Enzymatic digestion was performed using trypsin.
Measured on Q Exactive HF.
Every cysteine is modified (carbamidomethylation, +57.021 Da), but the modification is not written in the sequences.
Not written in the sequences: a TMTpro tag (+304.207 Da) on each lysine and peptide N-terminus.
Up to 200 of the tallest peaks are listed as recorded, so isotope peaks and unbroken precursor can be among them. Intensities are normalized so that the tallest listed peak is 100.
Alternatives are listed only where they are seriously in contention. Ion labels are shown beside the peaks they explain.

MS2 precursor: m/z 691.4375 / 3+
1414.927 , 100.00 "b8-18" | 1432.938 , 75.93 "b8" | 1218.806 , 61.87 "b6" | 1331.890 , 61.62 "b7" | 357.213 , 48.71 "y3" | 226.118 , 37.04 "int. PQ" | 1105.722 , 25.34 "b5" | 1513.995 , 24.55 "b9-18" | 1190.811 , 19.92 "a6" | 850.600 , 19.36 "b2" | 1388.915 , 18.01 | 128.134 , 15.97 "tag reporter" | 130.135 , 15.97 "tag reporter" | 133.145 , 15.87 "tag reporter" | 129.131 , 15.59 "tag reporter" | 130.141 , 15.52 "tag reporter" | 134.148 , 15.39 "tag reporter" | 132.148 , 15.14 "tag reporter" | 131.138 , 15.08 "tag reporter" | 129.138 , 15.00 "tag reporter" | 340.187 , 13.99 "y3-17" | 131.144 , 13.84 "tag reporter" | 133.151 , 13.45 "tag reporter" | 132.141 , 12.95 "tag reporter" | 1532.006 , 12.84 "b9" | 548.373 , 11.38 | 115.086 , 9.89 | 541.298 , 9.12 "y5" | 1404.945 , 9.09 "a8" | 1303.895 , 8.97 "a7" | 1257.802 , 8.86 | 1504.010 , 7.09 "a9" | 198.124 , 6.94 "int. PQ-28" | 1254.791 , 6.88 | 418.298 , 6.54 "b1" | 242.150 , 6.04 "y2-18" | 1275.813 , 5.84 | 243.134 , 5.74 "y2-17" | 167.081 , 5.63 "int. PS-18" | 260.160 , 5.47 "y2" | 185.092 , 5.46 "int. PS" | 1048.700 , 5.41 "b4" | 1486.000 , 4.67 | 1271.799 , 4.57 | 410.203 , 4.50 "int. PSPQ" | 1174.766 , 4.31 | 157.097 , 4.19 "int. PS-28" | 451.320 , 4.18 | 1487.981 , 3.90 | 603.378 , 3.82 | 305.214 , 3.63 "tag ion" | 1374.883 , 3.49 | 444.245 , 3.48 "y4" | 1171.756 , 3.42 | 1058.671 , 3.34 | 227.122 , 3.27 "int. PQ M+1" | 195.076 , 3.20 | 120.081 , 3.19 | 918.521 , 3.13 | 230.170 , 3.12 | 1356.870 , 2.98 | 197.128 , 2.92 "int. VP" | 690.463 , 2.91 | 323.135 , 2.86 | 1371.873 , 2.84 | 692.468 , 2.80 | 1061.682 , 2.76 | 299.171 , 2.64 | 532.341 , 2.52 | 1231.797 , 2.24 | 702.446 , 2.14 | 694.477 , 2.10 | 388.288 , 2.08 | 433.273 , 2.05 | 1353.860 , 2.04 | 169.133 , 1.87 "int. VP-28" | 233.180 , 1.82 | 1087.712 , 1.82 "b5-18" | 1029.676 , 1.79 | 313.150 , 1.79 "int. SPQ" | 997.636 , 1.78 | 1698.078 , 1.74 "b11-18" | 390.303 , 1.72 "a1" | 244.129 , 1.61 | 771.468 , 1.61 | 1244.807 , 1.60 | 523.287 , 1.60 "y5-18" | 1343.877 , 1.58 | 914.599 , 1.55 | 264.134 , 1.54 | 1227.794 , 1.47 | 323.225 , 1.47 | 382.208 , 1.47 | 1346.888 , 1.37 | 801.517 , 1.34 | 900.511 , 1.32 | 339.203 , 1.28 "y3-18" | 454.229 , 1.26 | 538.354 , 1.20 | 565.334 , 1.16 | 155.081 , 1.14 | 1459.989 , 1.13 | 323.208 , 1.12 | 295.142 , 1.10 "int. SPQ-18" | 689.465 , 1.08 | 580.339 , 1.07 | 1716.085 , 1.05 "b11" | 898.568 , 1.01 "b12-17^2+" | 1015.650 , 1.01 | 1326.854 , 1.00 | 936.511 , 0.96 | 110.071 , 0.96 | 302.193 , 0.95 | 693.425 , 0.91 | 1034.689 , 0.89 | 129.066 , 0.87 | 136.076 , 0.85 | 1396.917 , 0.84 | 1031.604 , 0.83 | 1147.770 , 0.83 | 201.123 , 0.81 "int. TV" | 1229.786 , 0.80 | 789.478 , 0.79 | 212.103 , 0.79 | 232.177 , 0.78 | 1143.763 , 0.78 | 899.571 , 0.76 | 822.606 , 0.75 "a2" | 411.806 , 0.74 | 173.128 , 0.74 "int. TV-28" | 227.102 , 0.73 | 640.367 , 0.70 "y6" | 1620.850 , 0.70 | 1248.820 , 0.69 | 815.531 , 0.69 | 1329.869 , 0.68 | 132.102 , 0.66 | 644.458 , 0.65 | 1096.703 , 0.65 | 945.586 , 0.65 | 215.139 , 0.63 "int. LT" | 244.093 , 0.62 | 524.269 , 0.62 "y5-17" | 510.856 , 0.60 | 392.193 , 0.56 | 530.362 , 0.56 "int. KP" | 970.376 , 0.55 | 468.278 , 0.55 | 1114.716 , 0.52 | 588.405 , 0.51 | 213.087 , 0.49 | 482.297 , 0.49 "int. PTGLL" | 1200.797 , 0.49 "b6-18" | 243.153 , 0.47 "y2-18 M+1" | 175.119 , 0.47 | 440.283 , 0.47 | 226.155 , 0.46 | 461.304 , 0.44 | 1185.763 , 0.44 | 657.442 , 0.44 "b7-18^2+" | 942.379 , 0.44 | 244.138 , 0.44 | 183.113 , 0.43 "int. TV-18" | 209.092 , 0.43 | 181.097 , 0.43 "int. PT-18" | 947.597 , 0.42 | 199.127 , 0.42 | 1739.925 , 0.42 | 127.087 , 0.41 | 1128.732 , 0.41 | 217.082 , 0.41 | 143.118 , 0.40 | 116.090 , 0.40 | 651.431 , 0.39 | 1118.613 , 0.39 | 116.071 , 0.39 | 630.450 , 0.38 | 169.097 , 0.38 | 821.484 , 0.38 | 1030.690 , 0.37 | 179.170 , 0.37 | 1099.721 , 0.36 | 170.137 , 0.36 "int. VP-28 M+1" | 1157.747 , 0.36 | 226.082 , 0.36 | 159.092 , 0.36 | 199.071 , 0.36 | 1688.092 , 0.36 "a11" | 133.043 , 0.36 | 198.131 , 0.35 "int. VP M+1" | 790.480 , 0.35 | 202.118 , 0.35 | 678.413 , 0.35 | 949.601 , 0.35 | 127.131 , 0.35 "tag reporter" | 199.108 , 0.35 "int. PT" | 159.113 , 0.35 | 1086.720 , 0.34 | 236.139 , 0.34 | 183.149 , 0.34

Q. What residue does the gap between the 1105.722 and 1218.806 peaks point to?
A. Peak-to-peak difference 113.084; matches leucine or isoleucine (L/I), residue mass 113.084.

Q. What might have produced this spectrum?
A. IKPTGLLTVPSPQI
Chance of being right: 0.99